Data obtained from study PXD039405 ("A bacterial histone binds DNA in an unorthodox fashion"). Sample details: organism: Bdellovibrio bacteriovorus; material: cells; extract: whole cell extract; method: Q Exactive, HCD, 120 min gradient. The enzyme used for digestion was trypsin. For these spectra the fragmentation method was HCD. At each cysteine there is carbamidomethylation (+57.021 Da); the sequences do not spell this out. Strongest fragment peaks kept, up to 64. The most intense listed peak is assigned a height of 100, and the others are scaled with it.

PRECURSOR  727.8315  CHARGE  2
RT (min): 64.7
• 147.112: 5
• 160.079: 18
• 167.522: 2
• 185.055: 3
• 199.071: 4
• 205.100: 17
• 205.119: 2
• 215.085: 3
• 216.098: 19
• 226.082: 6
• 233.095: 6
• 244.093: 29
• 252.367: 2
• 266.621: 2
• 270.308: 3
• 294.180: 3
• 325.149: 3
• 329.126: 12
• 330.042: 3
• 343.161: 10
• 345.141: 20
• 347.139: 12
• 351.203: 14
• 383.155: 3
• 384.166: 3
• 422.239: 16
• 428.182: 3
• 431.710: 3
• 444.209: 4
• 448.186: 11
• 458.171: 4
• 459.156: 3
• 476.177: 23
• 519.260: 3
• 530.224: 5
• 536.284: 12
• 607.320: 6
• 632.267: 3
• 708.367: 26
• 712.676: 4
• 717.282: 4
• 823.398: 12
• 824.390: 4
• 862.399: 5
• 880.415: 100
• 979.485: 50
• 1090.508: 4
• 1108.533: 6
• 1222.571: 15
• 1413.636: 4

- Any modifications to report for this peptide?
  None to report.

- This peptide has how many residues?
  Length: 14 residues.

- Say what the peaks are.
  y1	147.112
a2	205.100
b2-H2O	215.085
internal TN	216.098
internal NE-H2O	226.082
b2	233.095
internal NE	244.093
y2	294.180
internal NEV-H2O	325.149
b3-H2O	329.126
internal NEV	343.161
internal TNE	345.141
b3	347.139
y3	351.203
y4	422.239
y9-H2O++	431.710
internal TNEV	444.209
a4	448.186
b4-H2O	458.171
b4-NH3	459.156
b4	476.177
y5-NH3	519.260
y5	536.284
y6	607.320
b6	632.267
y7	708.367
y8	823.398
y9-H2O	862.399
y9	880.415
y10	979.485
y11-H2O	1090.508
y11	1108.533
y12	1222.571

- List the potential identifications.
  MTNEVGDTANAGFK
Confidence in the match: 0.99
Runners-up: none found

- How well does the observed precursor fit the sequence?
  The calculated m/z is 727.8326, so the error is -1.6 ppm.

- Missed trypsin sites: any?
  Missed cleavages: none.